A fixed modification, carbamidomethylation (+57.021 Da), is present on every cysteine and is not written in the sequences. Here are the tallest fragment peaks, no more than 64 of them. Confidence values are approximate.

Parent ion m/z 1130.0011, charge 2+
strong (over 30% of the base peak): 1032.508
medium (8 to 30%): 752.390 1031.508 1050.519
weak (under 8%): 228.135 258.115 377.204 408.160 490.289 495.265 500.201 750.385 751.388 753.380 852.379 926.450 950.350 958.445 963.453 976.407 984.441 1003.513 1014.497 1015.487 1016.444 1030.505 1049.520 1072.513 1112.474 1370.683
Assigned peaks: y3 +TEK at 377.204 | y4 +L at 490.289 | y11 at 1370.683 | y16^2+ at 1016.444 | b2 +IN at 228.135 | y16-CH4SO^2+ at 984.441
Match: INPYM(+15.99)SS(+79.97)PCHIEMILTEK (0.40); INPYM(+15.99)S(+79.97)SPCHIEMILTEK (0.15); INPY(+79.97)M(+15.99)SSPCHIEMILTEK (0.05)
Localization is not certain.

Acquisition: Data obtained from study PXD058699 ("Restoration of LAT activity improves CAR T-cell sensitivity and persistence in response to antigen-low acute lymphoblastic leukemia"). The sample was sourced from Homo sapiens. Conditions of this sample: strain: Jurkat (CD22BBz CAR clone) co-incubated with NALM6; material: cells; time: 15 min co-incubation; extract: phosphopeptides (TiO2 and Fe-NTA enrichment); fraction: high pH fraction 11. Proteins were proteolysed with trypsin. For these measurements the instrument was Q Exactive HF-X and fragmentation was done by HCD.